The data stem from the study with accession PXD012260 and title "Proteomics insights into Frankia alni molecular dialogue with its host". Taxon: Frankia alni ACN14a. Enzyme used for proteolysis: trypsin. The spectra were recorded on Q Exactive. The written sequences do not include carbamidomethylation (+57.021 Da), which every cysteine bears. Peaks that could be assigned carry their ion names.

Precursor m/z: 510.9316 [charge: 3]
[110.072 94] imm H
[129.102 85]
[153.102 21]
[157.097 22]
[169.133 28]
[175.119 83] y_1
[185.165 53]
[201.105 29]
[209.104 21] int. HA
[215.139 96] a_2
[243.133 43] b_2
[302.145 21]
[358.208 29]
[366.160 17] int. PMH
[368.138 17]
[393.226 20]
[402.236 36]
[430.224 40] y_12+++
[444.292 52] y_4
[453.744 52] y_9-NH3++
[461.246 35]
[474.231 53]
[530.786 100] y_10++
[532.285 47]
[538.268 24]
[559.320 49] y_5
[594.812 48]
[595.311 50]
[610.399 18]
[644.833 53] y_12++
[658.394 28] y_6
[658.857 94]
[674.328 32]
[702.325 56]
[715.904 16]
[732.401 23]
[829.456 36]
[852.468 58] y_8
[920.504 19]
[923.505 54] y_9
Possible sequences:
1) LEPMHAGHVDGLVR [99%]
Modified residues: none
Elemental formula: C66H107N21O19S
Mass error: -2.8 ppm
Share of listed intensity explained: 48%
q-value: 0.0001
From protein: Acetyltransferase (FRAAL4370, Q0RHL4)
Residues: 20-33
Taxon: Frankia alni
Measured neutral mass: 1529.773 Da
Residues whose order the peaks leave open: L1-E2, P3-M4, G7-H8, G11-V13